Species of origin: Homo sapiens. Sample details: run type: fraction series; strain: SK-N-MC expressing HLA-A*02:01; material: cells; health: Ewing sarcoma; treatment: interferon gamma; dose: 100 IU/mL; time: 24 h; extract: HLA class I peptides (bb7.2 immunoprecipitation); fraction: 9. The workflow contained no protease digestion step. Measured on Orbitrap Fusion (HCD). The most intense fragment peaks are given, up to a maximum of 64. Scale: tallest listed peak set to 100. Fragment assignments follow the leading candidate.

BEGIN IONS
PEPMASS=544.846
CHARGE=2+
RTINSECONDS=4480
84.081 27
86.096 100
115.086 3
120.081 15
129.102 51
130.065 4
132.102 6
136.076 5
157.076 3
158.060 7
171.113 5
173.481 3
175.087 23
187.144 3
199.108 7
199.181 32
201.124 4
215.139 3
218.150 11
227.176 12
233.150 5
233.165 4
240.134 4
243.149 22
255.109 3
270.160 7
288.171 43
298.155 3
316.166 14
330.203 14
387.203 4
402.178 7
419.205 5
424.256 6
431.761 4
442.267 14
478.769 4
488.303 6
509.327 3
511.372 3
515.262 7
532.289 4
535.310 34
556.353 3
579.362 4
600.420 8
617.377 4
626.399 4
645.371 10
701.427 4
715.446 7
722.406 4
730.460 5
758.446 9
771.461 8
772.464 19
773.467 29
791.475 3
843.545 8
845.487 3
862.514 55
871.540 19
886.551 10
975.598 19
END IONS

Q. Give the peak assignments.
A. 218.150 y2 +KA; 600.420 y5 +RLL; 715.446 y6 +D; 862.514 y7 +F; 431.761 y7²⁺; 975.598 y8 +L; 488.303 y8²⁺; 227.176 b2 +IL; 645.371 b5 +FDR; 871.540 b7 +LL; 201.124 y2-NH3; 845.487 y7-NH3; 199.181 a2; 617.377 a5; 843.545 a7; 419.205 internal FDR; 511.372 internal RLLK; 532.289 internal LFDR; 84.081 K-NH3 immonium; 86.096 L/I immonium; 120.081 F immonium

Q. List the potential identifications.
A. ILFDRLLKA
Match probability: 99%

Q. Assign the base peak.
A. At m/z 86.096 the ion is L/I immonium, which denotes the immonium ion of leucine or isoleucine.

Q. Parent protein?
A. TBC domain-containing protein kinase-like protein (TBCK, Q8TEA7), residues 443 to 451.